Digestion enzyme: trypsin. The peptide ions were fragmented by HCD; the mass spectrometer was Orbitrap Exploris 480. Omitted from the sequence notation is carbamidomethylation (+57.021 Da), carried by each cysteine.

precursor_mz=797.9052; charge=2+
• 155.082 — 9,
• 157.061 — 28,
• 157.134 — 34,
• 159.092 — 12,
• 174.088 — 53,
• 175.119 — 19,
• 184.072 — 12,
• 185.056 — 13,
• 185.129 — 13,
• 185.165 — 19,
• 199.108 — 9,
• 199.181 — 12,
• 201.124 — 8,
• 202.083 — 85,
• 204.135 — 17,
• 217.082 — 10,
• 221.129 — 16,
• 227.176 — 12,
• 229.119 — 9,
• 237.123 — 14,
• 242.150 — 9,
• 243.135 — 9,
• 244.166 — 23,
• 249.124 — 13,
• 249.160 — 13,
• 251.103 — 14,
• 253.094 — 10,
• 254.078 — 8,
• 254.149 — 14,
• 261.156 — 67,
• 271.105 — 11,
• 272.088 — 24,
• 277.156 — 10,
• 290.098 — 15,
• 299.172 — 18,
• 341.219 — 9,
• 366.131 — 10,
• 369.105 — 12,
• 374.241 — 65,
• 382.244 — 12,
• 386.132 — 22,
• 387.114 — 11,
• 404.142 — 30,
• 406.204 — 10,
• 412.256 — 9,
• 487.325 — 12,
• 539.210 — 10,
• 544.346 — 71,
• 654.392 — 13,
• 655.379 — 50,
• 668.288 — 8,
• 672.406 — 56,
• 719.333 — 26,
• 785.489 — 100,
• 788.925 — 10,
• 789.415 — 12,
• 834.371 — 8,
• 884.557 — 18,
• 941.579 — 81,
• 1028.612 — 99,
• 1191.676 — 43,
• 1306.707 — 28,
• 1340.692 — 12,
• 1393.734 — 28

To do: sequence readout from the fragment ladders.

For precursor m/z 797.9052 and charge 2+: neutral mass 1593.796 Da.

Here is the y series, read from the C-terminus and starting from water plus a proton (19.018):
y2 204.135: +185.117 = possibly G + K
y3 261.156: +57.021 = G
y4 374.241: +113.085 = L/I
y5 487.325: +113.084 = L/I
y6 544.346: +57.021 = G
y7 672.406: +128.060 = Q
y8 785.489: +113.083 = L/I
y9 884.557: +99.068 = V
y10 941.579: +57.022 = G
y11 1028.612: +87.033 = S
y12 1191.676: +163.064 = Y
y13 1306.707: +115.031 = D
y14 1393.734: +87.027 = S
Subtracting the last y ion from MH+: 201.07 = possibly N + S

b-ion series, N-terminus onward, starting at 1.007 (a proton):
b2 202.083: +201.076 = possibly N + S
b4 404.142: +202.059 = possibly A + M, or D + S

So far the sequence reads [201.076]SDYSGVLQGLLG[185.117], with masses in place of the unread parts. L stands for leucine or isoleucine, which have the same mass.

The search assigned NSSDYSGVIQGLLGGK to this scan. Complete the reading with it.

The gap of 201.076 is NS, calculated 201.075.
The gap of 185.117 is GK, calculated 185.116.
Its calculated mass is 1593.800 Da, and the precursor gives 1593.796.

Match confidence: confident
Fragment ions: {"y2": 204.135, "y3": 261.156, "y4": 374.241, "y5": 487.325, "y6": 544.346, "y7": 672.406, "y8": 785.489, "y9": 884.557, "y10": 941.579, "y11": 1028.612, "y12": 1191.676, "y13": 1306.707, "y14": 1393.734, "b2": 202.083, "b4": 404.142, "y7-NH3": 655.379, "b2-H2O": 184.072, "b2-NH3": 185.056, "b3-H2O": 271.105, "b3-NH3": 272.088, "b4-H2O": 386.132, "b4-NH3": 387.114, "a2": 174.088, "int. LL-CO": 199.181, "int. LL": 227.176, "int. IQ": 242.150, "int. YS": 251.103, "int. SSD": 290.098, "int. IQG": 299.172, "int. VIQ": 341.219, "int. SDY": 366.131, "int. IQGL": 412.256}